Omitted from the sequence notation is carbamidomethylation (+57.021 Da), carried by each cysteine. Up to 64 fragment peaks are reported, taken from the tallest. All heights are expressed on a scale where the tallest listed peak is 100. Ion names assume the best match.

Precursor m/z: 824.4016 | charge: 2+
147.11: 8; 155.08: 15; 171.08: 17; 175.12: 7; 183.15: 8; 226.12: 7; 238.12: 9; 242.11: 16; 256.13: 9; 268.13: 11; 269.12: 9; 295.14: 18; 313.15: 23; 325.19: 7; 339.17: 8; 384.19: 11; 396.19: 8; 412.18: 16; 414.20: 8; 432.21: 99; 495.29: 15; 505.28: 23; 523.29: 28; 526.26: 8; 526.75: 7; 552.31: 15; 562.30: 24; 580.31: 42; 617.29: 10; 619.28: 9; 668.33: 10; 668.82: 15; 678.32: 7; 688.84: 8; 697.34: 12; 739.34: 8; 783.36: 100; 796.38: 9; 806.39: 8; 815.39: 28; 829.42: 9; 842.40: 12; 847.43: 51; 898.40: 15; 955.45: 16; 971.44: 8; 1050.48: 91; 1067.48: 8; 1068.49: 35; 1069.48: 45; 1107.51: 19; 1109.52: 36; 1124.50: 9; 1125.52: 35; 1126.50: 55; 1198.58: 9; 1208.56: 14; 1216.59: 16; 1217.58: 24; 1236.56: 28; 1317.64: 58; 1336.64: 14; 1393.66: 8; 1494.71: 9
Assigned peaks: 147.11 y1, 155.08 b2, 171.08 internal-GP(ox), 226.12 internal-GPA, 238.12 b3-H2O, 242.11 internal-QP(ox), 256.13 b3, 268.13 internal-P(ox)GP, 295.14 b4-H2O, 313.15 b4, 325.19 internal-GPIG, 339.17 internal-P(ox)GPA, 396.19 internal-P(ox)GPAG, 414.20 y4-H2O, 432.21 y4, 495.29 a6, 505.28 b6-H2O, 523.29 b6, 552.31 a7, 562.30 b7-H2O, 580.31 b7, 617.29 y6, 668.33 y14 2+, 815.39 p-H2O 2+, 842.40 y9, 955.45 y10, 1050.48 y11-H2O, 1068.49 y11, 1107.51 y12-H2O, 1125.52 y12, 1198.58 b14-H2O, 1216.59 b14, 1317.64 y14-H2O
Matches:
- GPTGPIGP(ox)P(ox)GPAGQP(ox)GDK - 55%
- GPTGPIGPP(ox)GP(ox)AGQP(ox)GDK - 15%
The doubt is over which residue is modified.

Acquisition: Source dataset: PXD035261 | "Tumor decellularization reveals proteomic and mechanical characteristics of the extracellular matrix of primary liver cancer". Sample species: Homo sapiens. The study characterizes the extracellular matrix of primary liver cancers (hepatocellular carcinoma and cholangiocarcinoma) by decellularizing tumor and adjacent liver tissue and profiling the matrix proteome, alongside mechanical testing. Tumor and adjacent non-tumor matrix scaffolds from patients were analyzed by label-free proteomics, some with repeat injections. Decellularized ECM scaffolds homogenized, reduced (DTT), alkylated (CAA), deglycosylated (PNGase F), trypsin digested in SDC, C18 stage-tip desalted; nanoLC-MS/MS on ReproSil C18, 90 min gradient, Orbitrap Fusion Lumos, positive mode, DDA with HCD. The protease used was trypsin. Spectra from Orbitrap Fusion Lumos, fragmentation method HCD.